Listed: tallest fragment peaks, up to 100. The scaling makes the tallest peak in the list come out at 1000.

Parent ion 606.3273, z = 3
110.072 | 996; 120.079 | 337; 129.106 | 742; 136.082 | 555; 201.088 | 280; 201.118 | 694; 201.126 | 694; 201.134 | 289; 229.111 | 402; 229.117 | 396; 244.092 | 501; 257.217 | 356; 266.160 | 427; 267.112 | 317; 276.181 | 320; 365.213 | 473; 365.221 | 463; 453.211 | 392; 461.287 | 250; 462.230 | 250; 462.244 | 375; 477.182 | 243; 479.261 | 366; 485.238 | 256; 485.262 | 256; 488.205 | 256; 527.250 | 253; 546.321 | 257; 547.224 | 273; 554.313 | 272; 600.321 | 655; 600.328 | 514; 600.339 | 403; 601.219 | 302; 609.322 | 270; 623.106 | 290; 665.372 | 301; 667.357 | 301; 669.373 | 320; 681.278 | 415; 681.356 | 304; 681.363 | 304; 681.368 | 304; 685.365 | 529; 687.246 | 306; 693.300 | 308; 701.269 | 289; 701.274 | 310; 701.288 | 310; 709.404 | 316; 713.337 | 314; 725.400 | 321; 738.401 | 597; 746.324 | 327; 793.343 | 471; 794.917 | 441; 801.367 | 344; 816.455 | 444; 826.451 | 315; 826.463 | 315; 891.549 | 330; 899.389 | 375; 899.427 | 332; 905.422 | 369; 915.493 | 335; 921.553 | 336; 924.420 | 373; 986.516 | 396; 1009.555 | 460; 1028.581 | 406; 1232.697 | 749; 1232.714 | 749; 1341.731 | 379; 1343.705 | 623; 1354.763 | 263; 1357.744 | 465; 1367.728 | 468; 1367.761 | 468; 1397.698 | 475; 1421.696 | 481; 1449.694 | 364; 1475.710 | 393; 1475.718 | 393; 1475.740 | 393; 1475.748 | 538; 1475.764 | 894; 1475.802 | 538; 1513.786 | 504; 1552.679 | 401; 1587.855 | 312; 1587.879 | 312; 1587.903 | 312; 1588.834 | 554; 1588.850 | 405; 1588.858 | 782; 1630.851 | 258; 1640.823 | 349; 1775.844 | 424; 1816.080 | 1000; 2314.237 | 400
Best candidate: EVLNEGFLVHKGFKEA [good, 90%]
Elemental formula: C84H129N21O24
Intensity explained: 22%
Cleavages seen: 7 of 15
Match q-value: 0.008
Source protein: Beta-1,4-glucuronyltransferase 1 (B4GAT1, O43505)
Residues the ladder does not order: E1-V2, G6-F7, H10-A16
Annotated peaks: 816.455 = y7; 915.493 = y8; 1028.581 = y9; 1232.697 = y11; 681.363 = y12++; 1475.764 = y13; 738.401 = y13++; 1588.850 = y14; 794.917 = y14++; 229.117 = b2; 201.088 = y2-H2O; 1343.705 = y12-H2O; 201.126 = a2; 600.321 = precursor-H2O+++; 461.287 = int. KGFK; 462.230 = int. GFKE; 110.072 = imm. H; 120.079 = imm. F

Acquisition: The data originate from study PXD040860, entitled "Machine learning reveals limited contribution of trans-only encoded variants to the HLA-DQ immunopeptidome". Taxonomy: Homo sapiens. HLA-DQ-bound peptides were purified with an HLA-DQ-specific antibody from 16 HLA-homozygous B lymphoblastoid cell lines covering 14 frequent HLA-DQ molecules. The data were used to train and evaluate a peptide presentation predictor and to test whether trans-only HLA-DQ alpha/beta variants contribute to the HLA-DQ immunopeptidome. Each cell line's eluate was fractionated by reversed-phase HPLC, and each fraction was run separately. Experimental condition: run type: fraction series; strain: IHW09013; material: HLA-homozygous B lymphoblastoid cells; medium: RPMI with 15% fetal bovine serum and sodium pyruvate; extract: HLA-DQ-bound peptides (SPVL3 antibody affinity eluate); fraction: RP-HPLC fraction 21. Prep note: protease digestion skipped. Measured on TripleTOF 5600.